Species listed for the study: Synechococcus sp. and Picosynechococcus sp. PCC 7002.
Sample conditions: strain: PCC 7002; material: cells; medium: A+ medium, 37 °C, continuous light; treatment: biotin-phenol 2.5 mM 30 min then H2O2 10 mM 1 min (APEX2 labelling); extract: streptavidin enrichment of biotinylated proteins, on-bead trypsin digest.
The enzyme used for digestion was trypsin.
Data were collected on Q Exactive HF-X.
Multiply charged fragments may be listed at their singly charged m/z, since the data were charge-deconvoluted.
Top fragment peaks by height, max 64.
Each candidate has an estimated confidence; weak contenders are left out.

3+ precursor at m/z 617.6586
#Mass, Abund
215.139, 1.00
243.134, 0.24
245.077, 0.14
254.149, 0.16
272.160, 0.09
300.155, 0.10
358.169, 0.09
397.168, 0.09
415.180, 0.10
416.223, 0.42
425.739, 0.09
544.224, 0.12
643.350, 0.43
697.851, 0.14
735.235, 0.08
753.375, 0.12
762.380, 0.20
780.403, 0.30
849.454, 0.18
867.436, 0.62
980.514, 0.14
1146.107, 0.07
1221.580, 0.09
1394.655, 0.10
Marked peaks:
416.223: y(4)
643.350: y(7) +GGL
780.403: y(8) +H
867.436: y(9) +S
980.514: y(10) +I
697.851: y(14)²⁺
762.380: y(15)²⁺ +E
215.139: b(2) +TL
753.375: y(15)-H2O²⁺
243.134: IE internal
245.077: DE internal
300.155: IEG internal
415.180: EGLD internal
Peptide call: TLIEGLDEISHGGLPSGR
Confidence: 0.90
Modifications: none; Chemical formula: C79H131N23O28; Theoretical neutral mass: 1849.9534 Da; Matched intensity: 77%; Bond coverage: 8 of 17; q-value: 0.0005; Protein: Circadian clock oscillator protein KaiC (kaiC, Q6L8L5); Protein positions: 20-37; Precursor neutral mass: 1849.954 Da